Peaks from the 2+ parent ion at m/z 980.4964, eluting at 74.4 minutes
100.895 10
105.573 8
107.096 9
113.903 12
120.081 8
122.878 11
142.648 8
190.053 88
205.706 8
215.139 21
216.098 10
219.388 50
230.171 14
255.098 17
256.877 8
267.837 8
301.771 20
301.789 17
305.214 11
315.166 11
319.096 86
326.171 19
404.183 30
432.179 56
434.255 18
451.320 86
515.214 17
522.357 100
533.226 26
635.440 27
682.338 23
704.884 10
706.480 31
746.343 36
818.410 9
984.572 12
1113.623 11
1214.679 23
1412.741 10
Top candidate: (+42.01)-M(+15.99)EITNVTEYDAIAK(+304.21), probability 0.99
Modified residues: acetylation on the N-terminus, oxidation on M1 and a TMTpro tag on K14 | Mass error: -2.5 ppm | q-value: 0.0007 | Order taken from the database: N5-V6, Y9-D10
What each peak is: 451.320 y1 +K(+304.21), 522.357 y2 +A, 635.440 y3 +I, 706.480 y4 +A, 984.572 y6 +YD, 1113.623 y7 +E, 190.053 b1 +(+42.01)-M(+15.99), 319.096 b2 +E, 432.179 b3 +I, 533.226 b4 +T, 746.343 b6 +NV, 255.098 b2-CH4SO, 515.214 b4-H2O, 682.338 b6-CH4SO, 404.183 a3, 215.139 internal IT, 216.098 internal TN, 315.166 internal TNV, 305.214 intact tag

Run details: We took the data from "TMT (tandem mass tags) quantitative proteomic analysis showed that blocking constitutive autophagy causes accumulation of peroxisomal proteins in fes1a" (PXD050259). Species: Arabidopsis thaliana. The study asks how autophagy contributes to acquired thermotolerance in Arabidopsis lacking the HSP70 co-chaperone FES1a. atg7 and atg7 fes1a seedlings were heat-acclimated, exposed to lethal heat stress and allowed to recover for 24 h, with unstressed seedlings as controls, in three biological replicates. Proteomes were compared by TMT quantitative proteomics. Sample conditions: material: seedlings; medium: MS solid medium. The peptides come from proteins digested with trypsin. The instrument was Q Exactive HF, and the fragmentation method was HCD.